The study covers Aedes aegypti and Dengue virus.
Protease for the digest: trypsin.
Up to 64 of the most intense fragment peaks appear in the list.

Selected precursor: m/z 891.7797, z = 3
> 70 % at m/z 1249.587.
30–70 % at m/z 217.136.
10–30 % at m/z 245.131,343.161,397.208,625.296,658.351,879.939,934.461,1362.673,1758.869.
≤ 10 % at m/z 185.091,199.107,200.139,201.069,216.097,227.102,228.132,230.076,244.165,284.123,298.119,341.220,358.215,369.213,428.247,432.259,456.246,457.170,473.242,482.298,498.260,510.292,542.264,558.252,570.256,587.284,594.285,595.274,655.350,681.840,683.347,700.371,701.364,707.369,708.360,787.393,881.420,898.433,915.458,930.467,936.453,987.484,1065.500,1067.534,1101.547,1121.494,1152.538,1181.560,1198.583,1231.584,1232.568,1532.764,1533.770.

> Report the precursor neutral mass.
With 1.00728 as the proton mass, (m/z − 1.00728) × 3 = 2672.317 Da.

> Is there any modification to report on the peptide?
Nope.

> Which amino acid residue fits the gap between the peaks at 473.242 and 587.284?
Difference 114.042, in line with asparagine (N) (residue mass 114.043).

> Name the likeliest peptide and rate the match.
MLLDNINTPEGIIPSMFEPEREK 99%

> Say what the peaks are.
432.259 → y3
658.351 → y5
787.393 → y6
934.461 → y7
1065.500 → y8
1152.538 → y9
1249.587 → y10
625.296 → y10^2+
1362.673 → y11
681.840 → y11^2+
1532.764 → y13
1758.869 → y15
879.939 → y15^2+
930.467 → y16^2+
987.484 → y17^2+
245.131 → b2
358.215 → b3
473.242 → b4
587.284 → b5
700.371 → b6
915.458 → b8
1198.583 → b11
1231.584 → y10-H2O
1232.568 → y10-NH3
570.256 → b5-NH3
683.347 → b6-NH3
898.433 → b8-NH3
1181.560 → b11-NH3
217.136 → a2
185.091 → int(PS)
199.107 → int(TP)
200.139 → int(NI-CO)
216.097 → int(NT)
227.102 → int(PE)
228.132 → int(NI)
230.076 → int(DN)
284.123 → int(PEG)
343.161 → int(LDN)
397.208 → int(PEGI)
456.246 → int(LLDN)
510.292 → int(PEGII)
1533.770 → y13 isotope

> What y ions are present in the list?
y3, y5, y6, y7, y8, y9, y10, y11, y13, y15, y16 and y17.